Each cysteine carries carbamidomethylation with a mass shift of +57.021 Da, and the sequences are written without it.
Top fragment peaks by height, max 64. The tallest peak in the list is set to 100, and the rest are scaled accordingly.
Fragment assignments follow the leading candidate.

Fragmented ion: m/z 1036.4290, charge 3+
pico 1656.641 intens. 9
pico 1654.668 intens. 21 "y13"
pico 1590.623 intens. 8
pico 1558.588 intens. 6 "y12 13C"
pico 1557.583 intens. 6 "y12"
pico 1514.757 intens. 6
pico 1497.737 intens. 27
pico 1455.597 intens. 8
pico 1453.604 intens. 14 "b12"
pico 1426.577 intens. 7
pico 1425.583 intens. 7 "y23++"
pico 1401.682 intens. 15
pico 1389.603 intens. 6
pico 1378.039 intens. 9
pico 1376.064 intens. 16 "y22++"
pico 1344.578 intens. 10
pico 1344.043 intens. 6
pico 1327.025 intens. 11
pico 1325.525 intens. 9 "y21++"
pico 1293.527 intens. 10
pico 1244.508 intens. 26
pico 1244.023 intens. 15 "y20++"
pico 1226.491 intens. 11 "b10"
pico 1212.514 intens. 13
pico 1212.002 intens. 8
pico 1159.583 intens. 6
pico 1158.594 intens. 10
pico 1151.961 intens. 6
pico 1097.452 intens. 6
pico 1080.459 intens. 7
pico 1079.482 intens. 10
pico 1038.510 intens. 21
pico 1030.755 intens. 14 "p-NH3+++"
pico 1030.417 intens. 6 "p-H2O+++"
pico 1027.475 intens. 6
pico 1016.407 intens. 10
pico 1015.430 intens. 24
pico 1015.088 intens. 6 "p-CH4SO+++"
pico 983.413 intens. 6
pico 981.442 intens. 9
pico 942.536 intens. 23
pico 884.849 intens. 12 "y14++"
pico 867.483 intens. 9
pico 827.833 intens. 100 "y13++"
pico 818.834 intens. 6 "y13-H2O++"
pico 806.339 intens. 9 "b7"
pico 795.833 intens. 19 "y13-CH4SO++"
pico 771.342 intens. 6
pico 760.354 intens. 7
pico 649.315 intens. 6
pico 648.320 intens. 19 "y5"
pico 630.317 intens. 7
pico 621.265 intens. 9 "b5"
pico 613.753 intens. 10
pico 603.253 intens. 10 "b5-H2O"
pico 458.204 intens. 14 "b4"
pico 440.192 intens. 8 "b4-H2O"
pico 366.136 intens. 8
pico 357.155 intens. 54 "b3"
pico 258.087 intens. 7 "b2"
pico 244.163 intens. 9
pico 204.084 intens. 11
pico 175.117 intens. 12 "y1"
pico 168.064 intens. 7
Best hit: CPVTYGQCLM[+15.9949]LNPPNFCEM[+15.9949]DGQCKR (fairly high)
Calculated monoisotopic mass: 3106.2898 Da; Precursor error: -7.9 ppm; Share of listed intensity explained: 51%; Cleavages seen: 11 of 24; Organism: Homo sapiens; Neutral mass: 3106.265 Da; Order not shown by the fragments: C1-P2, G6-Q7, C8-M10, P14-D20, G21-K24

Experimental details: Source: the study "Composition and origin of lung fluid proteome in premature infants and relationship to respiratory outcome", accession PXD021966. The sample under study is from Homo sapiens. The sample: material: tracheal aspirate; clinical group: intubated premature infant with lung injury. The peptides come from proteins digested with trypsin. Instrument = Q Exactive; fragmentation = HCD.